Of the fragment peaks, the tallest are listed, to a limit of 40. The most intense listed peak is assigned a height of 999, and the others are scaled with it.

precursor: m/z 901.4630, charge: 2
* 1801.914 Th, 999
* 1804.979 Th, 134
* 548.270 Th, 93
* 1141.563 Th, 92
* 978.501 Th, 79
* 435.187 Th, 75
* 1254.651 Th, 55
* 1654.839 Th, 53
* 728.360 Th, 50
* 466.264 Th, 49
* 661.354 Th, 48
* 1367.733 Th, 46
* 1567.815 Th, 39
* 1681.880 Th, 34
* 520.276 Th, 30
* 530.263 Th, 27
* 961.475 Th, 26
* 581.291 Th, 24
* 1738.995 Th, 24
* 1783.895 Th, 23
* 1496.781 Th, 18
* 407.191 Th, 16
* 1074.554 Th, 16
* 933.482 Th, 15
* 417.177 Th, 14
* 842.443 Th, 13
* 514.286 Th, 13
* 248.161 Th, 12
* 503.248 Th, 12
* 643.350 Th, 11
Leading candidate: FSAEIIYHLFDAFTK
Assignment confidence: 99%
Alternatives: none
Mods: none; Precursor error: +1.5 ppm; Intensity explained: 88%; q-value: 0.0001; Cleavage: one end was not made by the enzyme; Order taken from the database: A12-F13, T14-K15
Fragment annotation:
* 1801.914 Th, 999 precursor
* 1804.979 Th, 134 unassigned
* 548.270 Th, 93 b5
* 1141.563 Th, 92 y9
* 978.501 Th, 79 y8
* 435.187 Th, 75 b4
* 1254.651 Th, 55 y10
* 1654.839 Th, 53 y14
* 728.360 Th, 50 y6
* 466.264 Th, 49 y4
* 661.354 Th, 48 b6
* 1367.733 Th, 46 y11
* 1567.815 Th, 39 y13
* 1681.880 Th, 34 unassigned
* 520.276 Th, 30 a5
* 530.263 Th, 27 b5-H2O
* 961.475 Th, 26 b8
* 581.291 Th, 24 y5
* 1738.995 Th, 24 unassigned
* 1783.895 Th, 23 unassigned
* 1496.781 Th, 18 y12
* 407.191 Th, 16 a4
* 1074.554 Th, 16 b9
* 933.482 Th, 15 a8
* 417.177 Th, 14 b4-H2O
* 842.443 Th, 13 unassigned
* 514.286 Th, 13 unassigned
* 248.161 Th, 12 y2
* 503.248 Th, 12 unassigned
* 643.350 Th, 11 unassigned

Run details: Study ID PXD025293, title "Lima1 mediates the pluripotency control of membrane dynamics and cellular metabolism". Source species: Mus musculus. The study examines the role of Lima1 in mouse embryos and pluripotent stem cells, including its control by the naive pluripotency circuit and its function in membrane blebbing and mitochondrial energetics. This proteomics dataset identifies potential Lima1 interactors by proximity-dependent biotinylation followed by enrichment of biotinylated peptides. Digestion enzyme: trypsin. Instrument | timsTOF Pro. These are deconvoluted peaks, so an ion of higher charge, the precursor included, can appear at its 1+ m/z.